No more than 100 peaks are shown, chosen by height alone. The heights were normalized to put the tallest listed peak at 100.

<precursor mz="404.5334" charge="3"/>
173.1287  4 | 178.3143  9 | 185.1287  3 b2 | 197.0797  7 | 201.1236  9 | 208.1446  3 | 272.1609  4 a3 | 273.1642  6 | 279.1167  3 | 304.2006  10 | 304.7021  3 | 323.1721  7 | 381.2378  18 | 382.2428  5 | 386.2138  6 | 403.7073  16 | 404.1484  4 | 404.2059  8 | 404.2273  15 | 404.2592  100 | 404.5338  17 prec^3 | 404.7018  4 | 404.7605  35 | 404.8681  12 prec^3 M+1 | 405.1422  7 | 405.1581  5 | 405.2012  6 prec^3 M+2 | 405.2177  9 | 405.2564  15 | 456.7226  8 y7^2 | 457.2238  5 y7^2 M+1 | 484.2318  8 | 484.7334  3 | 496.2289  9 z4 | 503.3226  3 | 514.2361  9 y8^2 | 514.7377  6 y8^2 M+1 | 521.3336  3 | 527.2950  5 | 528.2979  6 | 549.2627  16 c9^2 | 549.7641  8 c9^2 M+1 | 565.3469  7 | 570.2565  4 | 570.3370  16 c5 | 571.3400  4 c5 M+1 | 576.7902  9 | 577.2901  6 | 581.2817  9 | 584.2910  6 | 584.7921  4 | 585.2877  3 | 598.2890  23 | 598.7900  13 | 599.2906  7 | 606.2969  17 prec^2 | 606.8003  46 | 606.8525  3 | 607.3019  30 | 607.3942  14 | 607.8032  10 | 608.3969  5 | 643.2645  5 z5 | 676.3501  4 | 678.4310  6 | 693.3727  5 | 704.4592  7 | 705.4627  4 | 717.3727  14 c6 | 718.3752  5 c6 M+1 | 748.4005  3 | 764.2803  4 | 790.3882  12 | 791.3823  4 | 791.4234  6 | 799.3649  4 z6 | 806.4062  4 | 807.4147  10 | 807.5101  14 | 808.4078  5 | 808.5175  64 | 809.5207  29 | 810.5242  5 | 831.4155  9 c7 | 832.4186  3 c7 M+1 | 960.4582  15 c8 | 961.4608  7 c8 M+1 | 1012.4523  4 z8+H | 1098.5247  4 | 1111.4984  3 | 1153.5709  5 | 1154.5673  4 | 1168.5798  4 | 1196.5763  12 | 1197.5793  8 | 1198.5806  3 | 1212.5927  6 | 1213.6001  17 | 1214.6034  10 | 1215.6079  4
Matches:
1) ALDPRM[Oxidation]NEHL (confidence 99%)
Modifications: oxidation on M6
Formula: C50H82N16O17S
Precursor error: +1.6 ppm
Backbone bonds with an ion: 8 of 9
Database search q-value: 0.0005
Source protein: Low-density lipoprotein receptor-related protein 2 (LRP2, P98164)
Location: 1558-1567
Protein's organism: Homo sapiens
Precursor neutral mass: 1210.578 Da
Stretches of unproven order: A1-L2

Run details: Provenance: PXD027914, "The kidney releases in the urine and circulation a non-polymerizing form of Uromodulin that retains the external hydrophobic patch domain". Source organism: Homo sapiens. Sample conditions: method: Orbitrap Fusion Lumos, chymotrypsin digest, EThcD. The proteins were cleaved with chymotrypsin. Method used for fragmentation: EThcD.